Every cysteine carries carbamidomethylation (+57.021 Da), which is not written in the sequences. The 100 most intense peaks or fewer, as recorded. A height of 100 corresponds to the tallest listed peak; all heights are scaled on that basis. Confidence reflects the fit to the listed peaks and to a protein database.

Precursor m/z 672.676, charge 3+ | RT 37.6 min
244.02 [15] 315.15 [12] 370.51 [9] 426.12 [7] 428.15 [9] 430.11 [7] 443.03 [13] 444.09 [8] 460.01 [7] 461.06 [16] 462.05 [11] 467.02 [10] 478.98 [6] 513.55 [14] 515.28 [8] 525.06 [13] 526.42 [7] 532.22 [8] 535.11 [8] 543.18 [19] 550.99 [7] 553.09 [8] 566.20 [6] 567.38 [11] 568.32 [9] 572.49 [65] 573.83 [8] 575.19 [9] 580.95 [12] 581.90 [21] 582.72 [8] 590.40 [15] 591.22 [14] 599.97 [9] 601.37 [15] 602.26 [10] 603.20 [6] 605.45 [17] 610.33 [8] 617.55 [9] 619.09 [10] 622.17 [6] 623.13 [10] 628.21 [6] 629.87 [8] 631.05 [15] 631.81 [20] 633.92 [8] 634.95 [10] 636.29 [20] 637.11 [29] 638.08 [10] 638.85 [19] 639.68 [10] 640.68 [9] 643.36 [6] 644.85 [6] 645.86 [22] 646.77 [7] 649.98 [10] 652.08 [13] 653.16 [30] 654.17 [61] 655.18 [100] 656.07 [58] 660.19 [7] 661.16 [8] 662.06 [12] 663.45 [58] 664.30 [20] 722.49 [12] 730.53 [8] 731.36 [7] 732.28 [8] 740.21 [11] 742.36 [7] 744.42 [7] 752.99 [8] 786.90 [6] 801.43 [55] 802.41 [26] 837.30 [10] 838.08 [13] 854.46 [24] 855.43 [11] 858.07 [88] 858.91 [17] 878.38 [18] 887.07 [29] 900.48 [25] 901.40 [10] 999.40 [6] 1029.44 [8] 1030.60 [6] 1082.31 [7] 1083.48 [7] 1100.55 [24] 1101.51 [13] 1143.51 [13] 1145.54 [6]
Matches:
1. SDVPSAPSHNAVGGPASQLPK (near certain)
PTMs: none | Monoisotopic mass: 2015.0072 Da | Cleavages seen: 9 of 20 | Precursor neutral mass: 2015.006 Da | Residues whose order the peaks leave open: S1-V3, P4-A6, S8-H9, N10-A11, G14-P15, A16-L19, P20-K21
Explained peaks: y2 = 244.02 | y6 = 643.36 | y9 = 854.46 | y15^2 = 730.53 | y18^2 = 858.07 | b7 = 654.17 | b9 = 878.38 | b11^2 = 532.22 | b12^2 = 581.90 | b13^2 = 610.33 | b19^2 = 887.07 | b7-H2O = 636.29 | b12-NH3 = 1145.54 | y5 or y18^3 = 572.49 | y9+i = 855.43

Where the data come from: Protein digestion was performed with trypsin. Fragmentation was carried out by CID. Fragment masses are of low resolution, good to about 0.5 m/z.